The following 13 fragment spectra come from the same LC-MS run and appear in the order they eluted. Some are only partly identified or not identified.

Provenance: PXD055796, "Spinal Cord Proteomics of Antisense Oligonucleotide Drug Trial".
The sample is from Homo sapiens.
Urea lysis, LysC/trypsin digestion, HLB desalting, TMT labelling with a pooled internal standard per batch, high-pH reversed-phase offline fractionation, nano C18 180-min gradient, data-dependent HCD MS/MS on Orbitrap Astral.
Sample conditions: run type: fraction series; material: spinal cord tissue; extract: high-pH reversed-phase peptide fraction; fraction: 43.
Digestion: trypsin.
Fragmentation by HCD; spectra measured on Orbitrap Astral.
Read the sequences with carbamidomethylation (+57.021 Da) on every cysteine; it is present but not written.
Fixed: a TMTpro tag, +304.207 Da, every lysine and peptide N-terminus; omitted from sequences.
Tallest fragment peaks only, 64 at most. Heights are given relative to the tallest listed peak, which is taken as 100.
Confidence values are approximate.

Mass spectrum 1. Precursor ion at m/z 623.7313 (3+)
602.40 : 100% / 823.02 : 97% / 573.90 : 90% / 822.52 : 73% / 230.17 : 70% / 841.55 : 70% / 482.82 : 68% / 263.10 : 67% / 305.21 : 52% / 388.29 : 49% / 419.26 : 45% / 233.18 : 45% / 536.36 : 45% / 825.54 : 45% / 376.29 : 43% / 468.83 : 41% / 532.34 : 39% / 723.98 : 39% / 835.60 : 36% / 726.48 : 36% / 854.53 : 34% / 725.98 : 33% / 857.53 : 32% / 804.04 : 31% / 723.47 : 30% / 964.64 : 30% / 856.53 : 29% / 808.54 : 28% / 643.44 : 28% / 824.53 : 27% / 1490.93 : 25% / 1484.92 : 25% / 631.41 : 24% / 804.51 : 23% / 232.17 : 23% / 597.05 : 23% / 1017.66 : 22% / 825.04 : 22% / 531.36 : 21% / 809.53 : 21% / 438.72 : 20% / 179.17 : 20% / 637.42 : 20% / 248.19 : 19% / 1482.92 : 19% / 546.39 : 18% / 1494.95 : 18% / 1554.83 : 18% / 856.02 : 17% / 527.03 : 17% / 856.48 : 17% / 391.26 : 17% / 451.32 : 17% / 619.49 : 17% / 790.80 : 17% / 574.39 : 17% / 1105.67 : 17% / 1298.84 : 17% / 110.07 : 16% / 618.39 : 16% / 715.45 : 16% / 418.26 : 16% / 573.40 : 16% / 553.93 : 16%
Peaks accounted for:
ion	m/z
y(2) +PM[+15.9949]	263.10
y(7)(2+)	725.98
b(1) +N	419.26
b(2) +L	532.34
b(3) +K	964.64
b(3)(2+)	482.82
b(4)(2+) +P	531.36
b(6)(2+) +IK	804.04
y(3)-CH4SO	631.41
y(5)-CH4SO	841.55
a(1)	391.26
precursor-CH4SO(3+)	602.40
tag ion	305.21
y(7)(2+)+i	726.48
Best candidate: NLKPIKPM[+15.9949]
How sure: low, 55%
Competing matches: NLKPIKP[+15.9949]M - low, 40%
Neutral mass: 1868.172 Da

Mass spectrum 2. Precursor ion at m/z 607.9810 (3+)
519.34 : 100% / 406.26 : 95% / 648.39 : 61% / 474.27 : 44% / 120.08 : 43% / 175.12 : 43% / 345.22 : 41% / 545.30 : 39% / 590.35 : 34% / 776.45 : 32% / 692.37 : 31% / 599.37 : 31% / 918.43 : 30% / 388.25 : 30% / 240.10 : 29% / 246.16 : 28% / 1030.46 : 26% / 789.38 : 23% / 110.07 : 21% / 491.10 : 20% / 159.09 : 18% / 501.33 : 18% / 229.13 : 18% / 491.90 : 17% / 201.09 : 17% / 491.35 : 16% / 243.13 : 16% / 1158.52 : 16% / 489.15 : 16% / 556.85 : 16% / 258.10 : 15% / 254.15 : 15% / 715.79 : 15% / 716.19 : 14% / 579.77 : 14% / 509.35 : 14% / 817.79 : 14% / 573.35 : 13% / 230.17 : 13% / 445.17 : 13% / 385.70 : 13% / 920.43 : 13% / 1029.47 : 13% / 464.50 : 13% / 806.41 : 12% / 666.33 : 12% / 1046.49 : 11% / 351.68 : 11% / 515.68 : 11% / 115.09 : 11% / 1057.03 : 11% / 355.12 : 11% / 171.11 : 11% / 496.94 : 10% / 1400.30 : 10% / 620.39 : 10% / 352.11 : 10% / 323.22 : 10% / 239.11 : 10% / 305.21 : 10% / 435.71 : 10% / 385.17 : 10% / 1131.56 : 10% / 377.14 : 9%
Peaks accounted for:
ion	m/z
y(1) +R	175.12
y(2) +A	246.16
y(3) +V	345.22
y(4) +E	474.27
y(5) +A	545.30
y(6) +F	692.37
y(7) +N[-17.0265]	789.38
y(8) +E	918.43
y(9) +Q	1046.49
b(1) +T	406.26
b(2) +L	519.34
b(3) +E	648.39
b(4) +Q	776.45
y(2)-NH3	229.13
y(9)-NH3	1029.47
b(2)-H2O	501.33
a(2)	491.35
a(3)	620.39
internal VA	171.11
internal AE	201.09
internal LE	243.13
internal QEN[-17.0265]	355.12
internal EN[-17.0265]FA	445.17
imm F	120.08
tag ion	305.21
Best candidate: TLEQQEN[-17.0265]FAEVAR
How sure: low, 50%
Competing matches: TLEQQ[-17.0265]ENFAEVAR - very low, 20%
Neutral mass: 1820.921 Da

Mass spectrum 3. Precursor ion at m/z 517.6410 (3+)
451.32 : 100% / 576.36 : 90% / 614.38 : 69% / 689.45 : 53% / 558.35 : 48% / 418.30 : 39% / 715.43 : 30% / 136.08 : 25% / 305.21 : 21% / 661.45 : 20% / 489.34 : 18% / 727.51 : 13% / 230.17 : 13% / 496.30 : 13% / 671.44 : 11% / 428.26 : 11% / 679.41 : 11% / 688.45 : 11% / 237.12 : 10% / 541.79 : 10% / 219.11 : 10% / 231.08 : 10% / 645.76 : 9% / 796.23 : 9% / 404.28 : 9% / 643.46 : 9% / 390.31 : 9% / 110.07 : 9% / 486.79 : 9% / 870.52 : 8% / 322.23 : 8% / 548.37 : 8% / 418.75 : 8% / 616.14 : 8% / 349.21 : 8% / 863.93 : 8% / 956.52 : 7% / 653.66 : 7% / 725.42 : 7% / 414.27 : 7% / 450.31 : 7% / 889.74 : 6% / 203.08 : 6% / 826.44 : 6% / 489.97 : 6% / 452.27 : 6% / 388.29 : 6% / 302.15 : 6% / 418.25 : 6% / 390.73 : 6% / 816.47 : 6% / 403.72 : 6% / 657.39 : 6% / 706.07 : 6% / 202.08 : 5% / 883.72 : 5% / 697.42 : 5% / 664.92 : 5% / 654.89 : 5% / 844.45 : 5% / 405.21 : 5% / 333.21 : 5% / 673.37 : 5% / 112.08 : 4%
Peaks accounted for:
ion	m/z
y(1) +K	451.32
y(2) +Y	614.38
y(3) +T	715.43
b(1) +L	418.30
b(2) +A	489.34
b(3) +S	576.36
b(4) +L	689.45
y(3)-H2O	697.42
y(3)-H2O(2+)	349.21
y(4)-H2O	844.45
b(3)-H2O	558.35
b(4)-H2O	671.44
a(1)	390.31
a(3)	548.37
a(4)	661.45
precursor-CH4SO(3+)	496.30
imm Y	136.08
tag ion	305.21
Best candidate: LASLM[+15.9949]TYK
How sure: high, 99%
Modified residues: oxidation on M5 | Calculated mass: 1549.9035 Da | Neutral mass: 1549.901 Da

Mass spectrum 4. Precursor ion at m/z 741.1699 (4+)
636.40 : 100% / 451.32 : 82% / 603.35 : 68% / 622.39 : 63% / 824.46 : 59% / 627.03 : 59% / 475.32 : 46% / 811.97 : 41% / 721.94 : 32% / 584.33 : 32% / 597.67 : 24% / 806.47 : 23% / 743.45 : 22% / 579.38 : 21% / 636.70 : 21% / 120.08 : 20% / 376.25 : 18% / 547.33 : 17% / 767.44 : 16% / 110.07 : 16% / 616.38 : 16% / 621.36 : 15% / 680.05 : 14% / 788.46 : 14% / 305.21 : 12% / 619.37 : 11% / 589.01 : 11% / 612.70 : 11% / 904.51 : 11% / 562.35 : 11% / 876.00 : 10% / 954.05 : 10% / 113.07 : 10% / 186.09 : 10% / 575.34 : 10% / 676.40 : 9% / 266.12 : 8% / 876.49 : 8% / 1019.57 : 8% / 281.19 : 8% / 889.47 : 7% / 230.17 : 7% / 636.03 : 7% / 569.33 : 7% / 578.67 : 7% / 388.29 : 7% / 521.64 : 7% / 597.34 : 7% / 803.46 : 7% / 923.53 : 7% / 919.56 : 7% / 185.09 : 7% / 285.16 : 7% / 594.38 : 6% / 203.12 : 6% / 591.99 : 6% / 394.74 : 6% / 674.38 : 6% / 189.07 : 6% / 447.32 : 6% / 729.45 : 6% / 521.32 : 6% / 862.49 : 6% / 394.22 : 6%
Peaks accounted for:
ion	m/z
y(1) +K	451.32
y(2) +Q	579.38
y(3) +G	636.40
y(4) +M	767.44
y(5) +G	824.46
y(6) +V	923.53
b(1) +A	376.25
b(2) +V	475.32
b(3) +F	622.39
b(5) +PS	806.47
b(6) +I	919.56
b(9)(2+) +VGR	616.38
b(13)(2+)	876.00
b(13)(3+)	584.33
b(14)(2+) +G	904.51
b(14)(3+)	603.35
b(15)(2+) +V	954.05
b(16)(2+) +M	1019.57
b(16)(3+)	680.05
y(2)-NH3	562.35
y(3)-NH3	619.37
b(5)-H2O	788.46
a(2)	447.32
a(3)	594.38
internal PS	185.09
internal GQ	186.09
internal GM	189.07
imm H	110.07
imm F	120.08
tag ion	305.21
Best candidate: AVFPSIVGRPRHQ[+0.9840]GVMVGMGQK as its M+1 isotope
How sure: fairly high, 90%
Modified residues: deamidation on Q13 | Calculated mass: 2959.6498 Da | Neutral mass: 2960.650 Da (M+1 peak)

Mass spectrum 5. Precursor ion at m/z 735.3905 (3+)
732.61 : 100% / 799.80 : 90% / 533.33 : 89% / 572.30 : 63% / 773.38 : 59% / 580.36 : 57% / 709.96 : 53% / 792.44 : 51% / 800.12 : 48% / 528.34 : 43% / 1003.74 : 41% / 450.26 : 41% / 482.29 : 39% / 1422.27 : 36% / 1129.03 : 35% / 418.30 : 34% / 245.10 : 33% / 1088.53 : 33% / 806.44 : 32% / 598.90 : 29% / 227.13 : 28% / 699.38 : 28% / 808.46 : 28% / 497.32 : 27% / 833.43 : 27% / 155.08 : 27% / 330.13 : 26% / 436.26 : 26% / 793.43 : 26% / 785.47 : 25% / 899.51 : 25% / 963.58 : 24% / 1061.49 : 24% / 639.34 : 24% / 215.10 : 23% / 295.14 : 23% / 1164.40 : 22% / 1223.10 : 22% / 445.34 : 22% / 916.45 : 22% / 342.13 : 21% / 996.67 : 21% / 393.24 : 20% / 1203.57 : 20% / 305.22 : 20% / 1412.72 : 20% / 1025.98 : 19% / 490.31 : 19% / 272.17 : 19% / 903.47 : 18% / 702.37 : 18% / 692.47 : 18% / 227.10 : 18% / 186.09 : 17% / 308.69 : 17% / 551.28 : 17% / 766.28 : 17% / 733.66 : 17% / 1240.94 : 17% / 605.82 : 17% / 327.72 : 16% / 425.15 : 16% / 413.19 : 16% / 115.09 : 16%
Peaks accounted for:
ion	m/z
y(2) +EK	580.36
y(4) +PD	792.44
b(1) +L	418.30
b(2) +D	533.33
b(7)	1088.53
b(10) +VPQ	1412.72
y(5)-NH3	903.47
Best candidate: LDPEDVDVPQPDEK
How sure: low, 50%
Neutral mass: 2203.150 Da

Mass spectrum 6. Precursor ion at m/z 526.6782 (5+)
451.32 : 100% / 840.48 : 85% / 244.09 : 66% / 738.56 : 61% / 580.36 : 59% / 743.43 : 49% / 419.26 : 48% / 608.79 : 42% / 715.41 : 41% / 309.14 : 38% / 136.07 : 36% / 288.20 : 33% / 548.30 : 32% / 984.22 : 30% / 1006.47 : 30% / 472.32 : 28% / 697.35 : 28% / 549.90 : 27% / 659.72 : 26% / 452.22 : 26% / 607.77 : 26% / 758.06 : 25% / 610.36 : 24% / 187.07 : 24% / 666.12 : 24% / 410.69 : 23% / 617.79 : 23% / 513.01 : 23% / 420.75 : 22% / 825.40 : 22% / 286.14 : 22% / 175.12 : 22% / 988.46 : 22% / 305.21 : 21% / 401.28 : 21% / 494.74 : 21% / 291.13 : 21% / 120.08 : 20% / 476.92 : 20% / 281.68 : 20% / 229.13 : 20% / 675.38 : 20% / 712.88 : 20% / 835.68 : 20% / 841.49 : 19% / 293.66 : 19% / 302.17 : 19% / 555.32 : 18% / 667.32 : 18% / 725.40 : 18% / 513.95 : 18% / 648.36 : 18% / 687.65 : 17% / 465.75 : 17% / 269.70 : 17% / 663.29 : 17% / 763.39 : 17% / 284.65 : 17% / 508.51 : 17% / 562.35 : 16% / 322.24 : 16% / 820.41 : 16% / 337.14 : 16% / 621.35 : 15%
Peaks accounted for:
ion	m/z
y(1) +K	451.32
y(2) +E	580.36
y(3) +Y	743.43
y(4) +P	840.48
y(4)(2+)	420.75
y(8)(2+)	648.36
b(1) +N	419.26
b(2) +E	548.30
b(5) +TGG	763.39
b(6) +G	820.41
b(8) +EG	1006.47
y(2)-H2O	562.35
y(2)-H2O(2+)	281.68
b(8)-H2O	988.46
a(3)	621.35
internal GGE	244.09
internal EGV	286.14
imm Y	136.07
tag ion	305.21
Best candidate: NETGGGEGVEVLVNEPYEK as its M+1 isotope
How sure: high, 98%
Modified residues: only the fixed ones | Calculated mass: 2627.3576 Da | Protein: Phosphatidylinositol transfer protein alpha isoform (PITPNA, Q00169) | Taxon: Homo sapiens | Neutral mass: 2628.355 Da (M+1 peak)

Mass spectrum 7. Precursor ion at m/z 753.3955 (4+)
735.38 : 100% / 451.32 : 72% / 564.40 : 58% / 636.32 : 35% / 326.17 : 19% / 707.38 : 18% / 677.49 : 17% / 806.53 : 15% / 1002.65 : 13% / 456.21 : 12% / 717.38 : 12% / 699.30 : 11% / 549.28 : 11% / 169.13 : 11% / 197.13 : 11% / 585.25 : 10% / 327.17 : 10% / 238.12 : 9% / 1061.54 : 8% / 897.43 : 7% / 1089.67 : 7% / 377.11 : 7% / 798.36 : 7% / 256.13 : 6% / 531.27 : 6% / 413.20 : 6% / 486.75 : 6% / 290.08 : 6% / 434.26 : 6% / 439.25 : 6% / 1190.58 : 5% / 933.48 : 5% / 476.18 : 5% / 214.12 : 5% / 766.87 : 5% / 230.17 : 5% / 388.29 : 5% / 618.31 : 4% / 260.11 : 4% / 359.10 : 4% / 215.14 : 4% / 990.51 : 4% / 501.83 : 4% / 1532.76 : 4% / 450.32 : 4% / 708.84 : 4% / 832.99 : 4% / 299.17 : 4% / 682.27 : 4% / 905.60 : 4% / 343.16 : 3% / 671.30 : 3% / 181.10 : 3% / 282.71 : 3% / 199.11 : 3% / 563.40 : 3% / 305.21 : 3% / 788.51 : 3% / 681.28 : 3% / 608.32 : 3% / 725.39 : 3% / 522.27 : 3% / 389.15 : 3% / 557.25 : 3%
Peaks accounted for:
ion	m/z
y(1) +K	451.32
y(2) +I	564.40
y(2)(2+)	282.71
y(3) +I	677.49
y(4) +E	806.53
y(5) +V	905.60
y(6) +P	1002.65
y(6)(2+)	501.83
y(7) +S	1089.67
b(1) +E	434.26
b(2) +D	549.28
b(3) +S	636.32
b(4) +V	735.38
b(6) +PT	933.48
b(7) +G	990.51
b(8) +A	1061.54
b(9) +E	1190.58
y(4)-H2O	788.51
b(2)-H2O	531.27
b(3)-H2O	618.31
b(4)-H2O	717.38
a(3)	608.32
a(4)	707.38
internal VP-CO	169.13
internal PT-H2O	181.10
internal VP	197.13
internal PT	199.11
internal NV	214.12
internal PTG-H2O	238.12
internal PTG	256.13
internal VC	260.11
internal CE	290.08
internal PVE	326.17
internal PTGA	327.17
internal ENV	343.16
internal CES-H2O	359.10
internal CES	377.11
internal VCE	389.15
internal ESPV	413.20
internal PVEI	439.25
internal PTGAE	456.21
internal VCES	476.18
internal PTGAEE	585.25
tag ion	305.21
Best candidate: EDSVPTGAEENVVCESPVEIIK as its M+1 isotope
How sure: high, 99%
Modified residues: only the fixed ones | Calculated mass: 3008.5509 Da | Protein: Breast carcinoma-amplified sequence 1 (BCAS1, O75363) | Taxon: Homo sapiens | Neutral mass: 3009.553 Da (M+1 peak)

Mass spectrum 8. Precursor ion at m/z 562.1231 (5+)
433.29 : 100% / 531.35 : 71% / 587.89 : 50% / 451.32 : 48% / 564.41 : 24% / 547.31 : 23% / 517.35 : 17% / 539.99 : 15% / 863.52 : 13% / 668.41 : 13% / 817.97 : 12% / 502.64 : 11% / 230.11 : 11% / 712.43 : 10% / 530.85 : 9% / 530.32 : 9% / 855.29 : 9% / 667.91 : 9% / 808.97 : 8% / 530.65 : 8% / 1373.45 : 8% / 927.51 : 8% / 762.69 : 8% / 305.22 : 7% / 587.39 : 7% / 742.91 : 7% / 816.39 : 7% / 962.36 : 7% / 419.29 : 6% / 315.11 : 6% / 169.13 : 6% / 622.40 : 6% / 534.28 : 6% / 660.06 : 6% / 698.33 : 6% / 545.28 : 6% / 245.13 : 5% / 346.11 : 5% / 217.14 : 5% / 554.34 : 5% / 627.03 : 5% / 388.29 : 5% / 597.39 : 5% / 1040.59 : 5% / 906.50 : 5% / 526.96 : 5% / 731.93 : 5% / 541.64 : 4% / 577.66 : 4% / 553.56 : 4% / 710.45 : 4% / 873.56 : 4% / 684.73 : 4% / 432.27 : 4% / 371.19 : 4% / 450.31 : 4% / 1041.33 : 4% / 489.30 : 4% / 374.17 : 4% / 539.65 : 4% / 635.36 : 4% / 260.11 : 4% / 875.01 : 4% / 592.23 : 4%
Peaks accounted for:
ion	m/z
y(1) +K	451.32
y(2) +I	564.41
y(5) +ESM[+15.9949]	927.51
y(6) +L	1040.59
y(11)(2+)	816.39
b(3)(2+) +AGK	433.29
b(5)(2+) +PV	531.35
b(6)(2+) +I	587.89
b(7)(2+) +C	667.91
b(10)(2+) +ATQ	817.97
b(10)-H2O(2+)	808.97
internal ML-CO	217.14
internal TQ	230.11
internal ML	245.13
internal QM	260.11
internal MLE	374.17
tag ion	305.22
b(7)(2+)+i	668.41
Best candidate: AGKPVICATQMLESM[+15.9949]IK as its M+1 isotope
How sure: high, 98%
Modified residues: oxidation on M15 | Calculated mass: 2804.5784 Da | Protein: Pyruvate kinase PKM (PKM, P14618) | Taxon: Homo sapiens | Neutral mass: 2805.579 Da (M+1 peak)

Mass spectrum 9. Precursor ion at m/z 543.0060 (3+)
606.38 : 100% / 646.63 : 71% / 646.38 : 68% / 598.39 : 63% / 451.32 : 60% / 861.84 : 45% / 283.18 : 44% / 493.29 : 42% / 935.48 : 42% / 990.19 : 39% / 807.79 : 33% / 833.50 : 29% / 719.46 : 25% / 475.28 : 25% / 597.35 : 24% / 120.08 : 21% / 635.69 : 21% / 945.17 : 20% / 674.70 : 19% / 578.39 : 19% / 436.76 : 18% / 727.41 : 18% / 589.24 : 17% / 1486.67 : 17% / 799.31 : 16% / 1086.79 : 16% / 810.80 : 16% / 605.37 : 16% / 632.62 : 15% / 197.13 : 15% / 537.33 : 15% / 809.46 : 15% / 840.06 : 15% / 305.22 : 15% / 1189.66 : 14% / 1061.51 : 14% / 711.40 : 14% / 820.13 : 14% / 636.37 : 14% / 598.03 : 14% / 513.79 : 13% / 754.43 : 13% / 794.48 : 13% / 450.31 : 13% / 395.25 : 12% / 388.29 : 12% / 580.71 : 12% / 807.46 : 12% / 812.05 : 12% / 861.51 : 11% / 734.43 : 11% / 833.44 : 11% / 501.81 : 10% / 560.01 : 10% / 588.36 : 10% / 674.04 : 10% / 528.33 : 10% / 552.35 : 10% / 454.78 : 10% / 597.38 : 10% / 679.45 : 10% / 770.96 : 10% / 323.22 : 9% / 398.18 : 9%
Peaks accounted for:
ion	m/z
y(1) +K	451.32
y(2) +F	598.39
y(5)(2+) +NT[-18.0106]L	454.78
b(2) +ST	493.29
b(3) +L	606.38
b(4) +I	719.46
b(5) +N	833.50
b(2)-H2O	475.28
b(3)-H2O	588.36
a(3)	578.39
precursor-NH3(3+)	537.33
imm F	120.08
tag ion	305.22
Best candidate: STLINT[-18.0106]LFK
How sure: fairly high, 90%
Modified residues: dehydration on T6 | Calculated mass: 1626.0002 Da | Protein: Septin-9 (SEPTIN9, Q9UHD8) | Taxon: Homo sapiens | Neutral mass: 1625.996 Da

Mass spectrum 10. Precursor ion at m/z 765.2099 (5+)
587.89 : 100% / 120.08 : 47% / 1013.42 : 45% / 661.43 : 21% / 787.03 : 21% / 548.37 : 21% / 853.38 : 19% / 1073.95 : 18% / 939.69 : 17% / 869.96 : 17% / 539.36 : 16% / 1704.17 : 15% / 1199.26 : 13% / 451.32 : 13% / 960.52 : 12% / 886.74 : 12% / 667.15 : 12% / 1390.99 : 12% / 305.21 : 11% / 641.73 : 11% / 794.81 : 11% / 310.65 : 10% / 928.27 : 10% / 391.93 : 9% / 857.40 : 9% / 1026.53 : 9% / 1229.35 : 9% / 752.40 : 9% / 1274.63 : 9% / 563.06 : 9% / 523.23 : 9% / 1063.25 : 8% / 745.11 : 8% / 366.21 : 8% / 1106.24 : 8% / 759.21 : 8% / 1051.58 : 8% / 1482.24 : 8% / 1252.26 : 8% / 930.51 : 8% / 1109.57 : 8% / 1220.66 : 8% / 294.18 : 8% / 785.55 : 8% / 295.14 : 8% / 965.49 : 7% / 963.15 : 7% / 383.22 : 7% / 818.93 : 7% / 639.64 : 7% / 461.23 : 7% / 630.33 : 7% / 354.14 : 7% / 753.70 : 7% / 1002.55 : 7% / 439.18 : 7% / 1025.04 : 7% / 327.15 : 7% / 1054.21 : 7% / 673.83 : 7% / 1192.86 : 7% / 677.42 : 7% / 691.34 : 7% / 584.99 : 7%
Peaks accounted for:
ion	m/z
y(1) +K	451.32
y(2) +P	548.37
y(4)(2+) +PK	539.36
y(5)(2+) +P	587.89
y(6)(2+) +F	661.43
b(4)	853.38
b(5) +C	1013.42
internal PPV	294.18
internal PPCPA	523.23
imm F	120.08
tag ion	305.21
Best candidate: CCVECPPCPAPPVAGPSVFLFPPKPK as its M+1 isotope
How sure: fairly high, 90%
Modified residues: only the fixed ones | Calculated mass: 3820.0158 Da | Protein: Immunoglobulin heavy constant gamma 2 (IGHG2, P01859) | Taxon: Homo sapiens | Neutral mass: 3821.013 Da (M+1 peak)

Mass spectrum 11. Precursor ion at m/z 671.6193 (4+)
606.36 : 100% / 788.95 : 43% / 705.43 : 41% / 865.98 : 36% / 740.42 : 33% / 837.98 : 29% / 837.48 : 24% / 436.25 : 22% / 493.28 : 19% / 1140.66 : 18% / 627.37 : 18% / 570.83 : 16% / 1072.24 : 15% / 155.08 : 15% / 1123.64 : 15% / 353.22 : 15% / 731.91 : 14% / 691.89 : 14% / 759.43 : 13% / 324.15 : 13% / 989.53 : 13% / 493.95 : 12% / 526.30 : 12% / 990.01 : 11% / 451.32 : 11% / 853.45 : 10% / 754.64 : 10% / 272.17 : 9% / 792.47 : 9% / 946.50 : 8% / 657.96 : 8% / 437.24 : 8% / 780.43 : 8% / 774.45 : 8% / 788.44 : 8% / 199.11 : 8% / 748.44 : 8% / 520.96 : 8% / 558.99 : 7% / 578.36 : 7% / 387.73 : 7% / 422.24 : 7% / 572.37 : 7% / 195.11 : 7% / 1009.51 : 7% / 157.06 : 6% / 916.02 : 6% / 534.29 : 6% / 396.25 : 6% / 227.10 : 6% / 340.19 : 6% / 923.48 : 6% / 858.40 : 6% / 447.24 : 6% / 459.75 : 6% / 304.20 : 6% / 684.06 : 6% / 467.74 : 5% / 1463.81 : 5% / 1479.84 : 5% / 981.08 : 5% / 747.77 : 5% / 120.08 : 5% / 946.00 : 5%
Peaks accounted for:
ion	m/z
y(2) +PR	272.17
y(10)	1140.66
y(10)(2+)	570.83
y(11)(2+) +L	627.37
y(12)(2+) +E	691.89
y(13) +P	1479.84
y(13)(2+)	740.42
y(13)(3+)	493.95
y(14)(2+) +P	788.95
y(14)(3+)	526.30
y(15)(2+) +P	837.48
y(16)(2+) +G	865.98
y(17)(2+) +C	946.00
y(18)(2+) +S	989.53
b(1) +M	436.25
b(2) +G	493.28
b(3) +L	606.36
b(4) +V	705.43
b(5) +S	792.47
b(7) +CG	1009.51
y(10)-NH3	1123.64
y(13)-NH3(2+)	731.91
y(14)-NH3(2+)	780.43
b(5)-H2O	774.45
a(3)	578.36
internal GP	155.08
internal PP	195.11
internal PE	227.10
internal PPE	324.15
internal PEL	340.19
internal PPEL	437.24
internal PPPEL	534.29
imm F	120.08
y(15)(2+)+i	837.98
y(17)(2+)+i	946.50
Best candidate: MGLVSCGPPPELPLAQVFGRPR as its M+1 isotope
How sure: high, 99%
Modified residues: only the fixed ones | Calculated mass: 2681.4470 Da | Protein: Brevican core protein (BCAN, Q96GW7) | Taxon: Homo sapiens | Neutral mass: 2682.448 Da (M+1 peak)

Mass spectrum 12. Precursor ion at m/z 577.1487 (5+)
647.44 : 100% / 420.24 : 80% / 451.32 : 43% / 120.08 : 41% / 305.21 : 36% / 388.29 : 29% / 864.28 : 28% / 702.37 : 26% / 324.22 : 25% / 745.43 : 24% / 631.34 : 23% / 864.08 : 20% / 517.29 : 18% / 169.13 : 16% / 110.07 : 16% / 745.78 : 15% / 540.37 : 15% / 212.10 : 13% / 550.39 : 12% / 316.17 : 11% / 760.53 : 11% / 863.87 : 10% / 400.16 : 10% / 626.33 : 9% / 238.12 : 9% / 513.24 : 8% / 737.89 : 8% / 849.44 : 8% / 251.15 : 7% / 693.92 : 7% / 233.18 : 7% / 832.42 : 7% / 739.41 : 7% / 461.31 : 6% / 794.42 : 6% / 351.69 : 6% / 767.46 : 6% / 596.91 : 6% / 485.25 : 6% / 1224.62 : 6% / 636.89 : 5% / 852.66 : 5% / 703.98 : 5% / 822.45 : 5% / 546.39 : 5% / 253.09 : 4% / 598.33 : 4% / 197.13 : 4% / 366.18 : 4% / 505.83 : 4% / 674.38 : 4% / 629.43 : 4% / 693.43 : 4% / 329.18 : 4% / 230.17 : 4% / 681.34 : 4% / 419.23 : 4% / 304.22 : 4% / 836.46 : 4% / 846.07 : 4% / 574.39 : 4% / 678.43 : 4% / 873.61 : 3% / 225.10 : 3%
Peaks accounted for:
ion	m/z
y(1) +K	451.32
y(2) +V	550.39
y(3) +P	647.44
y(3)(2+)	324.22
y(4)(2+) +K	540.37
y(5)(2+) +L	596.91
y(7)(2+) +LT	703.98
y(8)(2+) +L	760.53
b(1) +D	420.24
b(2) +P	517.29
b(3) +N	631.34
b(4) +A	702.37
b(5) +F	849.44
b(8) +LFD	1224.62
b(9)(2+) +H	681.34
b(10)(2+) +L	737.89
b(11)(2+) +L	794.42
b(14)(3+) +TLK	745.43
y(3)-H2O	629.43
b(5)-NH3	832.42
a(4)	674.38
internal PV-CO	169.13
internal PV	197.13
internal PN	212.10
internal DH-CO	225.10
internal HL	251.15
internal DH	253.09
internal DHL	366.18
internal FDH	400.16
internal LFDH	513.24
internal LK	546.39
imm H	110.07
imm F	120.08
tag ion	305.21
Best candidate: DPNAFLFDHLLTLKPVK as its M+1 isotope
How sure: high, 99%
Modified residues: only the fixed ones | Calculated mass: 2879.7095 Da | Protein: Eukaryotic translation initiation factor 3 subunit M (EIF3M, Q7L2H7) | Taxon: Homo sapiens | Neutral mass: 2880.707 Da (M+1 peak)

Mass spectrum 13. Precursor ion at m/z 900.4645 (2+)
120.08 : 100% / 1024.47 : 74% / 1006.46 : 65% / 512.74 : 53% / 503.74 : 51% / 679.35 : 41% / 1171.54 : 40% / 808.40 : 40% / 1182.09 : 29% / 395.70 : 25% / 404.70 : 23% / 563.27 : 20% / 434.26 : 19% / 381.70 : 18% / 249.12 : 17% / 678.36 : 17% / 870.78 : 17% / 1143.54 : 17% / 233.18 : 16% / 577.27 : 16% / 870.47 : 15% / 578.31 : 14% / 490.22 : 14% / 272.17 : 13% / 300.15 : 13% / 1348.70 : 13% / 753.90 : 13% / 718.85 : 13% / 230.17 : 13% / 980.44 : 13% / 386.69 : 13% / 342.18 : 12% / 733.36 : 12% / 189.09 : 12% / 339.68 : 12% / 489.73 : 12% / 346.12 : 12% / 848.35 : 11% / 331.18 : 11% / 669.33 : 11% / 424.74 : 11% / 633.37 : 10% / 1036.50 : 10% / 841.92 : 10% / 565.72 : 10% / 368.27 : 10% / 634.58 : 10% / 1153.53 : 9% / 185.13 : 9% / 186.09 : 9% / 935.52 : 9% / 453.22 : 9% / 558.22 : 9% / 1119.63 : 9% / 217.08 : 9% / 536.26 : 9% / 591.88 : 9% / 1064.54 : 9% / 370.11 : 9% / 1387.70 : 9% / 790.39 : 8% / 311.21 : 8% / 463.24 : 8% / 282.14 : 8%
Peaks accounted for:
ion	m/z
b(3) +SGE	578.31
b(4) +T	679.35
b(5) +E	808.40
b(7) +DT	1024.47
b(8) +F	1171.54
b(5)-H2O	790.39
b(7)-H2O	1006.46
b(8)-H2O	1153.53
a(8)	1143.54
internal IAD	300.15
internal TED	346.12
imm F	120.08
Best candidate: SGETEDTFIADLVV
How sure: medium, 75%
Neutral mass: 1798.914 Da